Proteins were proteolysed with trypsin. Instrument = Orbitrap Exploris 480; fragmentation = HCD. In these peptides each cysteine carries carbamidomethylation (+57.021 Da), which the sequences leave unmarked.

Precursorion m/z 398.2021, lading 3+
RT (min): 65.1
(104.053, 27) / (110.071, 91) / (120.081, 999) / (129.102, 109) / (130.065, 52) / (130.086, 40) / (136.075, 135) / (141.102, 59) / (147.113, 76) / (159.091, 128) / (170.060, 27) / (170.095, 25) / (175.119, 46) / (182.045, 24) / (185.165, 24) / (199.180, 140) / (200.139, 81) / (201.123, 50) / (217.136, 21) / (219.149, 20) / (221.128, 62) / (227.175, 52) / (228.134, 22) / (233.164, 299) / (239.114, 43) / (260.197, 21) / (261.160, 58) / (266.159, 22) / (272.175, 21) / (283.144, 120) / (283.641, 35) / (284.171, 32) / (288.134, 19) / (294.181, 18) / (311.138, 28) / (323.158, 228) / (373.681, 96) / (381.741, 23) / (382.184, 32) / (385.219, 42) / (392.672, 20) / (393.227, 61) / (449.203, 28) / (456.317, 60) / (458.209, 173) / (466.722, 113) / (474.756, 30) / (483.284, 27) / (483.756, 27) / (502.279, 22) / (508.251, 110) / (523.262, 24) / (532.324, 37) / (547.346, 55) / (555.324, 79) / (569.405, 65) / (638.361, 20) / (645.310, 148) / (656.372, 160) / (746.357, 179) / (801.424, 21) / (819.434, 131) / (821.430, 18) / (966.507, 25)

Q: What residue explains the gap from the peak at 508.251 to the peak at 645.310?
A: The peaks are 137.059 apart, matching histidine (H) with residue mass 137.059.

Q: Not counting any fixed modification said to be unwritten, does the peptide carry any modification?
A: No.

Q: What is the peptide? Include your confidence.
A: {"FIWTHDAFR": "high"}

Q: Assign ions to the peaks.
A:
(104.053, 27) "none" / (110.071, 91) "immonium H" / (120.081, 999) "immonium F" / (129.102, 109) "none" / (130.065, 52) "none" / (130.086, 40) "none" / (136.075, 135) "none" / (141.102, 59) "none" / (147.113, 76) "none" / (159.091, 128) "immonium W" / (170.060, 27) "none" / (170.095, 25) "none" / (175.119, 46) "y1" / (182.045, 24) "none" / (185.165, 24) "none" / (199.180, 140) "none" / (200.139, 81) "none" / (201.123, 50) "none" / (217.136, 21) "none" / (219.149, 20) "none" / (221.128, 62) "none" / (227.175, 52) "none" / (228.134, 22) "none" / (233.164, 299) "a2" / (239.114, 43) "internal-TH" / (260.197, 21) "none" / (261.160, 58) "b2" / (266.159, 22) "none" / (272.175, 21) "none" / (283.144, 120) "none" / (283.641, 35) "none" / (284.171, 32) "none" / (288.134, 19) "internal-WT" / (294.181, 18) "none" / (311.138, 28) "none" / (323.158, 228) "y5++" / (373.681, 96) "y6++" / (381.741, 23) "none" / (382.184, 32) "none" / (385.219, 42) "none" / (392.672, 20) "none" / (393.227, 61) "y3" / (449.203, 28) "none" / (456.317, 60) "none" / (458.209, 173) "y7-NH3++" / (466.722, 113) "y7++" / (474.756, 30) "none" / (483.284, 27) "none" / (483.756, 27) "none" / (502.279, 22) "none" / (508.251, 110) "y4" / (523.262, 24) "y8++" / (532.324, 37) "none" / (547.346, 55) "none" / (555.324, 79) "none" / (569.405, 65) "none" / (638.361, 20) "none" / (645.310, 148) "y5" / (656.372, 160) "none" / (746.357, 179) "y6" / (801.424, 21) "none" / (819.434, 131) "none" / (821.430, 18) "none" / (966.507, 25) "none"
Likely co-fragmented peptide: ILFYTGLTHK (3+), giving 147.113 is y1; 227.175 is b2; 284.171 is y2; 385.219 is y3; 555.324 is y5; 656.372 is y6; 819.434 is y7; 966.507 is y8